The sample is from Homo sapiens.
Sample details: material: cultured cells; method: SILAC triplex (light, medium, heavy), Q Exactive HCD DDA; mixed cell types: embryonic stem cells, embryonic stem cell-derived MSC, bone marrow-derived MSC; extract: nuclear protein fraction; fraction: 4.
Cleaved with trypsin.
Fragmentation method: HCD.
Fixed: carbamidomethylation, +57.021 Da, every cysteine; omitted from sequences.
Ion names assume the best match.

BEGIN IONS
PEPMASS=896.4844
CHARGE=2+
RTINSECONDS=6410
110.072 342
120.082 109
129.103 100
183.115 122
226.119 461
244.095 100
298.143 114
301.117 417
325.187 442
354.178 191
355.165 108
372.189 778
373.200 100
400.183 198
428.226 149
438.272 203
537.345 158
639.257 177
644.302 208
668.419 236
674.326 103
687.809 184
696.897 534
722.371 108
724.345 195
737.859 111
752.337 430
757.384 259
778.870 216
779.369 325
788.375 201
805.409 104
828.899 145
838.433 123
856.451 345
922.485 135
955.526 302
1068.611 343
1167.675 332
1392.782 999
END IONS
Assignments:
- 428.226: y4
- 644.302: y6
- 757.384: y7
- 856.451: y8
- 955.526: y9
- 1068.611: y10
- 1167.675: y11
- 1392.782: y13
- 696.897: y13^2
- 244.095: b3
- 301.117: b4
- 400.183: b5
- 129.103: y1-18
- 354.178: y3-17
- 838.433: y8-18
- 372.189: a5
- 226.119: internal PQ
- 325.187: internal VPQ
- 438.272: internal PQVI
- 110.072: imm(H)
Assignment: AGDGVPQVIVVLTDGHSK, 0.99
Modified residues: none
Molecular formula: C78H130N22O26
Precursor mass error: +0.9 ppm
Intensity explained: 67%
Bonds covered: 10 of 17
Source protein: Collagen alpha-3(VI) chain (COL6A3, P12111)
Location: 138-155
Taxon: Homo sapiens
Observed mass: 1790.954 Da